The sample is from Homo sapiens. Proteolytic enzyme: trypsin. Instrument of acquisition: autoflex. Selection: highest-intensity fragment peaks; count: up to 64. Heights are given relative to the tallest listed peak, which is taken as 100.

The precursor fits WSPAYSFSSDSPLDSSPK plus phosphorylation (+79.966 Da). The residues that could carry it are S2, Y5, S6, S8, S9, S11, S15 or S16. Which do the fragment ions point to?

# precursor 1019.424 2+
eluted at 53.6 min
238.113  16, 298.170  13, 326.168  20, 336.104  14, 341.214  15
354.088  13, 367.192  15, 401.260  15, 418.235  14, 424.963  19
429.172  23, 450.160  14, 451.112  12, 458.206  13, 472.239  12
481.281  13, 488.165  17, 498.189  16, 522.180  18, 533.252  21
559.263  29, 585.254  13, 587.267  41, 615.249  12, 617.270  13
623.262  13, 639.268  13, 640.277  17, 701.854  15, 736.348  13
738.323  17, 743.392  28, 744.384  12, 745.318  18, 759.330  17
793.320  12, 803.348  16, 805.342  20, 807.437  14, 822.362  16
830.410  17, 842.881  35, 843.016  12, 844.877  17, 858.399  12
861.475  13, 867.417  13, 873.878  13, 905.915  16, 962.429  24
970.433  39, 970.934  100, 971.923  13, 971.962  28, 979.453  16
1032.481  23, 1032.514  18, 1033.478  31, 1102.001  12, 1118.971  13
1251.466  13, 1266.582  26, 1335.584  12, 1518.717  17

S2 carries the modification: WS(ph)PAYSFSSDSPLDSSPK. Modification at S2 explains b2 at 354.088, b4 at 522.180 and y16^2 at 842.881; modification at Y5 does not. The modification must be on S2, not on S6, to fit b2 at 354.088, b4 at 522.180 and y16^2 at 842.881. b4 at 522.180, y16^2 at 842.881 and y12 at 1266.582 can be explained by S2 but not by S8.

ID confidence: 95%
Peak annotations: 418.235 y4, 533.252 y5, 743.392 y7, 830.410 y8, 1032.481 y10, 1266.582 y12, 842.881 y16^2, 354.088 b2, 522.180 b4, 1335.584 y13-H2O, 587.267 b5-H3PO4, 970.433 precursor-H3PO4^2, 326.168 PLD internal